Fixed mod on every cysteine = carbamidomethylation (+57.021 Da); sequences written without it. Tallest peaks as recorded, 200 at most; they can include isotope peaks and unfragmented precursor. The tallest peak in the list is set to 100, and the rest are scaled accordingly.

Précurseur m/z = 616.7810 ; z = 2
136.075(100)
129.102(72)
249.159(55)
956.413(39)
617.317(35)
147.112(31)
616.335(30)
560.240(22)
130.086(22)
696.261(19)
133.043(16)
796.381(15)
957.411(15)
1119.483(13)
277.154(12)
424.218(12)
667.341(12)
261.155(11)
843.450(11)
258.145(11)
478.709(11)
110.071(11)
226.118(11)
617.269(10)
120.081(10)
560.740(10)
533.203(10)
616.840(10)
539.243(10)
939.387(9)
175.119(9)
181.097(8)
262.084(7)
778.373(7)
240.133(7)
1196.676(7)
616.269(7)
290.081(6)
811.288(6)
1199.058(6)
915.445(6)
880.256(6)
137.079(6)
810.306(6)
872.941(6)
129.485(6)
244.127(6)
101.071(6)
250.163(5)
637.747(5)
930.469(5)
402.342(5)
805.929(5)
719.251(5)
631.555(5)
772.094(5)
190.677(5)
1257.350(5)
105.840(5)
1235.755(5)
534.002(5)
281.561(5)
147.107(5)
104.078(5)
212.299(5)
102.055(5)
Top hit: LYCEKDYNK 90%
Chemical formula: C54H81N13O18S | Theoretical neutral mass: 1231.5543 Da | Share of listed intensity explained: 65% | Cleavages seen: 8 of 8 | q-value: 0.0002 | Neutral mass: 1231.547 Da | Order taken from the database: none
Peaks accounted for:
136.075  imm(Y)
129.102  y(1)-H2O+
249.159  a(2)+
956.413  y(7)+
147.112  y(1)+
560.240  y(8)++
130.086  y(1)-NH3+
133.043  imm(C(cam))
796.381  y(6)+
957.411  y(7)+ isotope
1119.483  y(8)+
277.154  b(2)+
424.218  y(3)+
667.341  y(5)+
261.155  y(2)+
258.145  internal EK
478.709  y(7)++
560.740  y(8)++ isotope
533.203  internal CEKD
539.243  y(4)+
939.387  y(7)-NH3+
262.084  internal CE-CO
778.373  y(6)-H2O+
240.133  internal EK-H2O
290.081  internal CE
137.079  imm(Y) isotope
244.127  y(2)-NH3+
250.163  a(2)+ isotope
102.055  imm(E)

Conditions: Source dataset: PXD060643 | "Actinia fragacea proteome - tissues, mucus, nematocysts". This one is from Actinia fragacea. The sample: material: nematocysts; extract: SDT buffer protein extract, trypsin digest. Protease for the digest: trypsin. The mass spectrometer was Q Exactive HF.